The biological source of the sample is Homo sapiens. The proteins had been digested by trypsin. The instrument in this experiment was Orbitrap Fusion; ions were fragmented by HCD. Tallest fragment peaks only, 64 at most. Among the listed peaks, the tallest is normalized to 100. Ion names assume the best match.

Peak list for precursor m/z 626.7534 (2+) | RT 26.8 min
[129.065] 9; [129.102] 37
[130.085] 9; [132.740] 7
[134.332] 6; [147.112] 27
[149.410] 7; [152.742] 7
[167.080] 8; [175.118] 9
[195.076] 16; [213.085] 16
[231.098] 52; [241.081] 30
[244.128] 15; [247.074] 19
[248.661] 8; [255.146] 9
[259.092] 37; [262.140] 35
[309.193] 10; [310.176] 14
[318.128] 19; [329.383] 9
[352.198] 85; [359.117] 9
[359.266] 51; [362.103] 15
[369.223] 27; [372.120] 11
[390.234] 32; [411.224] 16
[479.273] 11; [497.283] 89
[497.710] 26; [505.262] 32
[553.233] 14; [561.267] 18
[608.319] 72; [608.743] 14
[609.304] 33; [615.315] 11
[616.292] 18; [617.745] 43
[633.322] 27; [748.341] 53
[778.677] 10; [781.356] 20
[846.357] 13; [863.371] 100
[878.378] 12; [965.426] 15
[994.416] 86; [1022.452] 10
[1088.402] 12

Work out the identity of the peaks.
y1 +K at 147.112 | y2 +D at 262.140 | y3 +K at 390.234 | y4 +D at 505.262 | y5 +Q at 633.322 | y6 +D at 748.341 | y7 +D at 863.371 | y8 +M at 994.416 | y8^2 at 497.710 | b2 +EE at 259.092 | y1-H2O at 129.102 | y1-NH3 at 130.085 | y2-H2O at 244.128 | y5-H2O at 615.315 | y5-NH3 at 616.292 | y7-NH3 at 846.357 | y9-H2O^2 at 553.233 | b2-H2O at 241.081 | b3-H2O at 372.120 | a2 at 231.098 | prec-H2O^2 at 617.745 | int MD at 247.074 | int DDQ at 359.117 | int MDD at 362.103

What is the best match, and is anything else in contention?
EEMDDQDKDK
Chance of being right: 99%

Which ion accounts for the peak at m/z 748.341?
m/z 748.341 is identified as y6, representing the last 6 residues (DQDKDK), charge 1+.

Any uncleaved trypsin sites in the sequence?
1 altogether: after K8.

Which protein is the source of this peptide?
Thyroid hormone receptor-associated protein 3 (THRAP3, Q9Y2W1), residues 428 to 437.

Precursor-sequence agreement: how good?
-0.2 ppm, based on a calculated m/z of 626.7535.